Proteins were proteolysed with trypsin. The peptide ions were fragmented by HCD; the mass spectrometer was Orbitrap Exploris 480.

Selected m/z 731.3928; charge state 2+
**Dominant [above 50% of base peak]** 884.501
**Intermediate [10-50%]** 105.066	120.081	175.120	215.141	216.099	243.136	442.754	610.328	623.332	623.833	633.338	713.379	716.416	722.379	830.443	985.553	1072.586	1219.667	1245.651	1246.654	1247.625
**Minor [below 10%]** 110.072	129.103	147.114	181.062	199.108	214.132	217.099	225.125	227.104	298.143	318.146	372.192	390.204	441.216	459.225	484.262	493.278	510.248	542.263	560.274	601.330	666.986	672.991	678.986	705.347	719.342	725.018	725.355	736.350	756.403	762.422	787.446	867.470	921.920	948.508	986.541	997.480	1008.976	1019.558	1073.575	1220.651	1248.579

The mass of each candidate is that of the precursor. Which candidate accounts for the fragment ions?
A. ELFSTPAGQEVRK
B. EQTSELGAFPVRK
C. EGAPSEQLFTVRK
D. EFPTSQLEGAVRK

Final answer: A, ELFSTPAGQEVRK.

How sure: 0.99
Explained peaks: {"120.081": "immonium F", "129.103": "y1-H2O", "147.114": "y1", "199.108": "int. TP", "215.141": "a2", "225.125": "b2-H2O", "243.136": "b2", "372.192": "b3-H2O", "390.204": "b3", "442.754": "y8²⁺", "459.225": "b4-H2O", "493.278": "y9²⁺", "560.274": "b5-H2O", "601.330": "y11-H2O²⁺", "610.328": "y11²⁺", "716.416": "y6", "722.379": "prec-H2O²⁺", "787.446": "y7", "867.470": "y8-NH3", "884.501": "y8", "985.553": "y9", "1072.586": "y10", "1219.667": "y11"}